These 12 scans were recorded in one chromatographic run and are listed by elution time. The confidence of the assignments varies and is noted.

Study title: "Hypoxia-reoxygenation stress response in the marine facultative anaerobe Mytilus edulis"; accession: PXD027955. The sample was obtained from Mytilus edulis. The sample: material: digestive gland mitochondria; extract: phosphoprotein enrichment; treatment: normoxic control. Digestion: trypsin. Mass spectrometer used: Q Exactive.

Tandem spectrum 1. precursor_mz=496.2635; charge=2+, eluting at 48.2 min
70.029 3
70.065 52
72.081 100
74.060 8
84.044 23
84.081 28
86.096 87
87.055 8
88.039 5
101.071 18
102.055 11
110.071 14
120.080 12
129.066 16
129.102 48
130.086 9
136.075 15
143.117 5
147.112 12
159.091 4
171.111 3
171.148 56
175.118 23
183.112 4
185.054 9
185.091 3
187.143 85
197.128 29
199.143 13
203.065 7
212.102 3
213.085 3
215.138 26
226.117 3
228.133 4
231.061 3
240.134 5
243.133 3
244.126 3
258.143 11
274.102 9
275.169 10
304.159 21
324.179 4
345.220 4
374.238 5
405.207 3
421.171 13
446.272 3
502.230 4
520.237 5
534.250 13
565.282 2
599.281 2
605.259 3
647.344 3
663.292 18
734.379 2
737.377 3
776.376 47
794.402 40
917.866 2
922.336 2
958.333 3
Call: TILEETER at M+1
P(correct): 99%
Other contenders: none found
Formula: C41H71N11O17 | Bond coverage: 6 of 7
Fragment annotation:
175.118 y1+ +R
304.159 y2+ +E
405.207 y3+ +T
534.250 y4+ +E
663.292 y5+ +E
776.376 y6+ +L
215.138 b2+ +TI
197.128 b2-H2O+
74.060 a1+
187.143 a2+
84.044 imm E-H2O
86.096 imm L/I
102.055 imm E

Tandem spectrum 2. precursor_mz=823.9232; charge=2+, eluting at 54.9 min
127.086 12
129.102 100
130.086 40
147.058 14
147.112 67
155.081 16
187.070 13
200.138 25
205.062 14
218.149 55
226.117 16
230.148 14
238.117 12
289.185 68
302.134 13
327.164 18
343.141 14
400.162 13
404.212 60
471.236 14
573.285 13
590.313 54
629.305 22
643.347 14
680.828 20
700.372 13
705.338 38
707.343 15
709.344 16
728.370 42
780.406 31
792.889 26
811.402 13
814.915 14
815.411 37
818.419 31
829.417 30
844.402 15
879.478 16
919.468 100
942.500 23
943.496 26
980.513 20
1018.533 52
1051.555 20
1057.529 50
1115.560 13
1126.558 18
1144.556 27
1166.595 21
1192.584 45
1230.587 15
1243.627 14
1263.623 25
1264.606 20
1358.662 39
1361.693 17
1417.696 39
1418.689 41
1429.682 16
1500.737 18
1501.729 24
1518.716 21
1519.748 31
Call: KTGPAC[Propionamide]VTLDSVDAAK
P(correct): 90%
Other contenders: none found
Formula: C69H119N19O25S | Precursor error: -1.6 ppm | Bond coverage: 13 of 15 | Source protein: Protein disulfide-isomerase (MEDL_49254, A0A8S3TYR7)
Fragment annotation:
147.112 y1+ +K
218.149 y2+ +A
289.185 y3+ +A
404.212 y4+ +D
590.313 y6+ +SV
705.338 y7+ +D
818.419 y8+ +L
919.468 y9+ +T
1018.533 y10+ +V
1192.584 y11+ +C[Propionamide]
1263.623 y12+ +A
1417.696 y14+ +GP
709.344 y14++
230.148 b2+ +KT
629.305 b6+
728.370 b7+ +V
829.417 b8+ +T
942.500 b9+ +L
1057.529 b10+ +D
1144.556 b11+ +S
1243.627 b12+ +V
1358.662 b13+ +D
1429.682 b14+ +A
1500.737 b15+ +A
129.102 y1-H2O+
130.086 y1-NH3+
200.138 y2-H2O+
573.285 y6-NH3+
1501.729 y15-NH3+
811.402 b8-H2O+
1126.558 b11-H2O+
700.372 a7+
814.915 p-H2O++
815.411 p-NH3++
127.086 internal GP-CO
155.081 internal GP
187.070 internal DA
226.117 internal GPA
302.134 internal DSV
327.164 internal TGPA
343.141 internal PAC[Propionamide]
400.162 internal GPAC[Propionamide]
943.496 b9+ isotope
1418.689 y14+ isotope

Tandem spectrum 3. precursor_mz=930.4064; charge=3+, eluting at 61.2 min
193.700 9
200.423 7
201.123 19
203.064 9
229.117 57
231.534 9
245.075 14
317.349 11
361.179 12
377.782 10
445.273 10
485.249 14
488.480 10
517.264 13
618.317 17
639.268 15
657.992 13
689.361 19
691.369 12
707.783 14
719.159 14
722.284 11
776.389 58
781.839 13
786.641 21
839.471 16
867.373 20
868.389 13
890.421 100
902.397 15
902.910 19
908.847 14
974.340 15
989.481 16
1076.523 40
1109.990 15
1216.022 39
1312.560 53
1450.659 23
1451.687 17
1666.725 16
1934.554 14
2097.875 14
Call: IDEPDSDNVHTDSGTESVNSATEVNR at M+1
P(correct): 90%
Other contenders: none found
Formula: C110H174N34O51 | Bond coverage: 13 of 25 | Source protein: non-specific protein-tyrosine kinase (MEDL_1664, A0A8S3PQR1)
Fragment annotation:
517.264 y4+
618.317 y5+ +T
689.361 y6+ +A
776.389 y7+ +S
890.421 y8+ +N
989.481 y9+ +V
1076.523 y10+ +S
1450.659 y14+
1666.725 y16+ +TD
902.397 y17++ +H
1109.990 y21++
1216.022 y23++ +PD
229.117 b2+ +ID
639.268 b6-H2O+
201.123 a2+
203.064 internal DS
245.075 internal DE

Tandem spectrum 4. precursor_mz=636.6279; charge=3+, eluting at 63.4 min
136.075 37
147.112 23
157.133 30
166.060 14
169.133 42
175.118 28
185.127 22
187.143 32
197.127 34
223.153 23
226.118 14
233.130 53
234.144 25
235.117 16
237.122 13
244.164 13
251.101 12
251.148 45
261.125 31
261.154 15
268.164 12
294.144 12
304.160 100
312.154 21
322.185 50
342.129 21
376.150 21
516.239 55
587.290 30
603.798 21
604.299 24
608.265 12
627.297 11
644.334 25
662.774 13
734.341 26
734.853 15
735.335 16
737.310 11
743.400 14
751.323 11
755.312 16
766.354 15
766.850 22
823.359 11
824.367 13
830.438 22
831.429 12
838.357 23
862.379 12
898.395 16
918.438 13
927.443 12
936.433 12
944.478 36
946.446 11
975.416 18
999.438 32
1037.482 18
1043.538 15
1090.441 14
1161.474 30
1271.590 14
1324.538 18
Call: LATLNAYADHTEMQN[Deamidated]SK
P(correct): 75%
Other contenders: LATLNAYADHTEMQ[Deamidated]NSK, 20%
Positional isomers that this scan does not fully resolve.
Source protein: Uncharacterized protein (MEDL_41114, A0A8S3TCP7)
Fragment annotation (first sequence):
147.112 y1+ +K
234.144 y2+ +S
608.265 y5+ +MQN[Deamidated]
737.310 y6+ +E
838.357 y7+ +T
975.416 y8+ +H
1090.441 y9+ +D
1161.474 y10+ +A
1324.538 y11+ +Y
662.774 y11++
755.312 y13++ +NA
862.379 y15++ +TL
185.127 b2+ +LA
268.164 b3-H2O+
157.133 a2+
136.075 imm Y

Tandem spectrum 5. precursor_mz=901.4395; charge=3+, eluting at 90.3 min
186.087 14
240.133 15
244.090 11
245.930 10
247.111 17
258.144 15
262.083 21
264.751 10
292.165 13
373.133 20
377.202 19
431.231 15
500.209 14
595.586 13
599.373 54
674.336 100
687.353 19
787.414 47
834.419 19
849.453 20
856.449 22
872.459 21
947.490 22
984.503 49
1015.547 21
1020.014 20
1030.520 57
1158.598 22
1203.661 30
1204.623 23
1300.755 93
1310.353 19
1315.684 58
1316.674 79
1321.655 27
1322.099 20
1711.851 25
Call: VM[Oxidation]NDSTAAALGYGIYKQDLPAETEK at M+1
P(correct): 85%
Other contenders: none found
Formula: C117H185N29O42S | Bond coverage: 7 of 24
Fragment annotation:
377.202 y3+ +TEK
674.336 y6+ +PAE
787.414 y7+ +L
1158.598 y10+ +KQD
1321.655 y11+ +Y
1711.851 y15+
247.111 b2+ +VM[Oxidation]
258.144 y2-H2O+

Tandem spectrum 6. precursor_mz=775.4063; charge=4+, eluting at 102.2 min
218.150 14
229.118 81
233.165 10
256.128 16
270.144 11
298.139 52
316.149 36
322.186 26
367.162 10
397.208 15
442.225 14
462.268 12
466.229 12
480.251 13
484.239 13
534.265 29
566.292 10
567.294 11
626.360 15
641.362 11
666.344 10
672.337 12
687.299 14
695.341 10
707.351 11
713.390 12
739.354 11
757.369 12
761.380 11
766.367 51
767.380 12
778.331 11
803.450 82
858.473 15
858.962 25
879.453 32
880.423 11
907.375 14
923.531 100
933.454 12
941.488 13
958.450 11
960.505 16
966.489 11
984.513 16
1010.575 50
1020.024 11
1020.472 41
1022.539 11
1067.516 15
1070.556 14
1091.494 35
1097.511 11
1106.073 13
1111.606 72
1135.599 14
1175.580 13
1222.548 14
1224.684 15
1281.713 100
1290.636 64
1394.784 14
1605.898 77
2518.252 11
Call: VESLSVSSIATASMQ[Deamidated]PNIGLTSPLSHSALAK at M+1
P(correct): 50%
Other contenders: VESLSVSSIATASMQPNIGLTSPLSHSALAK at M+2, 40%
The 1 Da shift has two readings: isotope or deamidation.
Source protein: Uncharacterized protein (MEDL_39, A0A8S3PP26)
Fragment annotation (first sequence):
218.150 y2+ +AK
626.360 y6+
713.390 y7+ +S
923.531 y9+ +PL
462.268 y9++
1010.575 y10+ +S
1111.606 y11+ +T
1224.684 y12+ +L
1281.713 y13+ +G
641.362 y13++
1394.784 y14+ +I
1605.898 y16+ +PN
803.450 y16++
229.118 b2+ +VE
316.149 b3+ +S
858.962 y17-H2O++
298.139 b3-H2O+

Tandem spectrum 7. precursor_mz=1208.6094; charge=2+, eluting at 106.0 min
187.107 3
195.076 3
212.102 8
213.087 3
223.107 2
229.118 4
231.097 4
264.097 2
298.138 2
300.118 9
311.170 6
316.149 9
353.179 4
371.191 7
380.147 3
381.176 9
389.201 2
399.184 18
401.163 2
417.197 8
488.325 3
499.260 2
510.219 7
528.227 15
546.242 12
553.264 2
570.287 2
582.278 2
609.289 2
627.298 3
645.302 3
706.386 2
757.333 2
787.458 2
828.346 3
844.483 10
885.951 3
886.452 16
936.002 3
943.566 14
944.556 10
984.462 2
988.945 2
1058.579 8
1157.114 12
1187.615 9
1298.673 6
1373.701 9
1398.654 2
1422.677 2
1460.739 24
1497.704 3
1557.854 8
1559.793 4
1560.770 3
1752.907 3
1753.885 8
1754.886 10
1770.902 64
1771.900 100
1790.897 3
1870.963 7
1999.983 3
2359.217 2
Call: ETSVEVPNVSWEDVGGLENVKK at M+1
P(correct): 90%
Other contenders: ETSVEVPN[Deamidated]VSWEDVGGLENVKK, 5%
The 1 Da shift has two readings: isotope or deamidation.
Formula: C105H167N27O38 | Bond coverage: 13 of 21 | Source protein: VCP (MEDL_2453, A0A8S3PVZ6)
Fragment annotation (first sequence):
488.325 y4+
787.458 y7+ +GLE
844.483 y8+ +G
943.566 y9+ +V
1058.579 y10+ +D
1187.615 y11+ +E
1373.701 y12+ +W
1460.739 y13+ +S
1559.793 y14+ +V
1770.902 y16+ +PN
885.951 y16++
231.097 b2+ +ET
417.197 b4+ +SV
546.242 b5+ +E
645.302 b6+ +V
1752.907 y16-H2O+
1753.885 y16-NH3+
213.087 b2-H2O+
300.118 b3-H2O+
399.184 b4-H2O+
528.227 b5-H2O+
627.298 b6-H2O+
389.201 a4+
187.107 internal SV
212.102 internal PN
229.118 internal VE
298.138 internal SVE-H2O
311.170 internal VPN
316.149 internal SVE
401.163 internal EDVG
886.452 y16++ isotope
1754.886 y16-NH3+ isotope
1771.900 y16+ isotope

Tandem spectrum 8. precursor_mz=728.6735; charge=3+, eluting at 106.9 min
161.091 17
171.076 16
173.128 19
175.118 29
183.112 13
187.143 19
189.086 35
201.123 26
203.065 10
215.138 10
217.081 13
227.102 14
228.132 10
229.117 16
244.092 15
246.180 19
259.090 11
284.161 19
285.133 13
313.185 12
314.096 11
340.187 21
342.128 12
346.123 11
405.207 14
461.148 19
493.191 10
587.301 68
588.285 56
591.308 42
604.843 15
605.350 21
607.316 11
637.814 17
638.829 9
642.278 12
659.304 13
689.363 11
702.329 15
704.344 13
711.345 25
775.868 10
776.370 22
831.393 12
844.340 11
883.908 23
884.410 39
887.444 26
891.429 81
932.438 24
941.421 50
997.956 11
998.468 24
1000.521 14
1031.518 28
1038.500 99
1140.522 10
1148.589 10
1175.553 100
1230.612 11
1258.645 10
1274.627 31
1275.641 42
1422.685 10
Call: STLDSEEFVHFYHSVTER at M+1
P(correct): 99%
Other contenders: none found
Formula: C97H139N25O33 | Bond coverage: 12 of 17
Fragment annotation:
175.118 y1+ +R
405.207 y3+ +TE
591.308 y5+ +SV
891.429 y7+ +YH
1038.500 y8+ +F
1175.553 y9+ +H
588.285 y9++
1274.627 y10+ +V
637.814 y10++
711.345 y11++ +F
775.868 y12++ +E
883.908 y14++ +SE
941.421 y15++ +D
997.956 y16++ +L
189.086 b2+ +ST
831.393 y13-H2O++
171.076 b2-H2O+
284.161 b3-H2O+
161.091 a2+
173.128 internal VT-CO
183.112 internal VT-H2O
187.143 internal TL-CO
201.123 internal VT
203.065 internal DS
215.138 internal TL
217.081 internal SE
229.117 internal LD
259.090 internal EE
285.133 internal HF
346.123 internal SEE
461.148 internal DSEE
493.191 internal SEEF
776.370 y12++ isotope
884.410 y14++ isotope
1275.641 y10+ isotope

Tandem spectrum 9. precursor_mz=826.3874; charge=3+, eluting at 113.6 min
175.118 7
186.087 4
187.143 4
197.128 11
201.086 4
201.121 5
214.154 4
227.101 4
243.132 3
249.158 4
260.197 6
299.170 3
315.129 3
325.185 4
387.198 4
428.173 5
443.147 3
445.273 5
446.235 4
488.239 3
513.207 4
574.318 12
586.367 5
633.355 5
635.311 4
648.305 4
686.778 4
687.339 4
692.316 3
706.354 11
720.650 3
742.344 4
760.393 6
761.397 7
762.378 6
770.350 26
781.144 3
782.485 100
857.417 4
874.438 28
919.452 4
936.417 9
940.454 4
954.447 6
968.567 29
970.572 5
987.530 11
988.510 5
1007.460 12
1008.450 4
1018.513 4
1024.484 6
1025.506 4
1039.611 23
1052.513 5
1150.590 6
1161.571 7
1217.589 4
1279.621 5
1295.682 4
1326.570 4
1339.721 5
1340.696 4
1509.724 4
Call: KFEFM[Oxidation]APSQDEYINWENAIK at M+1
P(correct): 99%
Other contenders: none found
Formula: C113H162N26O35S | Bond coverage: 10 of 19 | Source protein: SKAP2 (MEDL_21052, A0A8S3RJ73)
Fragment annotation:
260.197 y2+ +IK
445.273 y4+ +NA
574.318 y5+ +E
760.393 y6+ +W
874.438 y7+ +N
987.530 y8+ +I
1150.590 y9+ +Y
1279.621 y10+ +E
770.350 b6+
954.447 b8+ +PS
1326.570 b11+ +QDE
857.417 y7-NH3+
387.198 b3-H2O+
706.354 b6-CH4SO+
936.417 b8-H2O+
299.170 internal NAI
315.129 internal ENA
428.173 internal PSQD
761.397 y6+ isotope

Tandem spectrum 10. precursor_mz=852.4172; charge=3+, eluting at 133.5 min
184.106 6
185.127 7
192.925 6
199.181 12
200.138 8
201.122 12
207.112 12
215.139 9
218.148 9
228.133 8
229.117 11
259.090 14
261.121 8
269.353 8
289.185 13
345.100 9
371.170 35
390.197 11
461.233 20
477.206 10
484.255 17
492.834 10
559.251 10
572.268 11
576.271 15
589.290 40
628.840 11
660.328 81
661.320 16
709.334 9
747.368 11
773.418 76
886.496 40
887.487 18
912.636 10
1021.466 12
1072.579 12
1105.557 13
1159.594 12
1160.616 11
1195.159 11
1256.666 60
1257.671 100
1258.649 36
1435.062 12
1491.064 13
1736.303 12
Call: SFQNVNSYEEVPSWLLAQAQDK at M+2
P(correct): 98%
Other contenders: none found
Formula: C114H169N29O38 | Bond coverage: 11 of 21
Fragment annotation:
390.197 y3+ +QDK
461.233 y4+ +A
589.290 y5+ +Q
660.328 y6+ +A
773.418 y7+ +L
886.496 y8+ +L
1072.579 y9+ +W
1159.594 y10+ +S
1256.666 y11+ +P
628.840 y11++
477.206 b4+
576.271 b5+ +V
572.268 y5-NH3+
559.251 b5-NH3+
207.112 a2+
185.127 internal LA
201.122 internal EV-CO
229.117 internal EV
259.090 internal EE
371.170 internal PSW
484.255 internal PSWL
1257.671 y11+ isotope

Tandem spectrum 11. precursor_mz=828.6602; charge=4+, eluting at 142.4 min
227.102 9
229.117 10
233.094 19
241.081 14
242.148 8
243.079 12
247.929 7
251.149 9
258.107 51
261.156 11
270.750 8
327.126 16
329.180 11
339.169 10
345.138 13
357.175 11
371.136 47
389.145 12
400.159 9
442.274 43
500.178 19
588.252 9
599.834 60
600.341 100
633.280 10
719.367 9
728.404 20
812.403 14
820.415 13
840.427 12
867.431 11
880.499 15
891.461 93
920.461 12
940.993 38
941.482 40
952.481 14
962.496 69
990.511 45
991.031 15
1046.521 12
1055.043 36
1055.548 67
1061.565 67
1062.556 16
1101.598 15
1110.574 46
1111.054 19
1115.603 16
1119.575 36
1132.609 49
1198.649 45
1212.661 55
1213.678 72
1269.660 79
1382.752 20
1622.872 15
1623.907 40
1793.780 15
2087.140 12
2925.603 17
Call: EMQEVETNLQEVVFDHLHAVAYQGTPLGR at M+1
P(correct): 80%
Other contenders: none found
Fragment annotation:
442.274 y4+
600.341 y6+ +GT
728.404 y7+ +Q
891.461 y8+ +Y
962.496 y9+ +A
1061.565 y10+ +V
1132.609 y11+ +A
1269.660 y12+ +H
1382.752 y13+ +L
940.993 y17++
990.511 y18++ +V
1055.043 y19++ +E
389.145 b3+ +EMQ
1046.521 y19-NH3++
243.079 b2-H2O+
371.136 b3-H2O+
500.178 b4-H2O+
233.094 a2+
229.117 internal EV
242.148 internal LQ
251.149 internal HL
258.107 internal QE
327.126 internal ETN-H2O
329.180 internal TNL
345.138 internal ETN
357.175 internal QEV
400.159 internal FDH
1055.548 y19++ isotope

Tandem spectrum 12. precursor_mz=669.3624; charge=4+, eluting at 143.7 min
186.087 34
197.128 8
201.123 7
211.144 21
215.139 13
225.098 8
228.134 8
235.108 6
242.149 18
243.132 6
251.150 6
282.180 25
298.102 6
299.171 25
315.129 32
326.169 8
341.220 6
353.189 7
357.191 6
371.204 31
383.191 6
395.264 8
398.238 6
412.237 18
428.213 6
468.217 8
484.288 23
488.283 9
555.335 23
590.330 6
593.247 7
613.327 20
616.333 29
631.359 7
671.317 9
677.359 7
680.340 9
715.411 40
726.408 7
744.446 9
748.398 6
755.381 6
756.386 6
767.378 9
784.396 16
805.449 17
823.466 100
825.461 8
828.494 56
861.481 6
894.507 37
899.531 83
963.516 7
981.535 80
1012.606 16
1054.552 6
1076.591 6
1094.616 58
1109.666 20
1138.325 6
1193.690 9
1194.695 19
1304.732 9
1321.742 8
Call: GQELWGLVNNAGLQVISAPLELHSK at M+1
P(correct): 55%
Other contenders: GQELWGLVN[Deamidated]NAGLQVISAPLELHSK, 25%; GQELWGLVNN[Deamidated]AGLQVISAPLELHSK, 20%
The 1 Da shift has two readings: isotope or deamidation.
Source protein: RDH16 (MEDL_20250, A0A8S3RD90)
Fragment annotation (first sequence):
371.204 y3+ +HSK
484.288 y4+ +L
613.327 y5+ +E
726.408 y6+ +L
823.466 y7+ +P
412.237 y7++
894.507 y8+ +A
981.535 y9+ +S
1094.616 y10+ +I
1193.690 y11+ +V
1321.742 y12+ +Q
186.087 b2+ +GQ
315.129 b3+ +E
428.213 b4+ +L
671.317 b6+ +WG
784.396 b7+ +L
353.189 y3-H2O+
805.449 y7-H2O+
963.516 y9-H2O+
1304.732 y12-NH3+
298.102 b3-NH3+
767.378 b7-NH3+
201.123 internal IS
211.144 internal PL
215.139 internal EL-CO
225.098 internal HS
228.134 internal QV
242.149 internal LQ
243.132 internal EL
251.150 internal LH
282.180 internal APL
299.171 internal GLQ
341.220 internal LQV
357.191 internal LWG
398.238 internal GLQV
590.330 internal PLELH
677.359 internal PLELHS
1194.695 y11+ isotope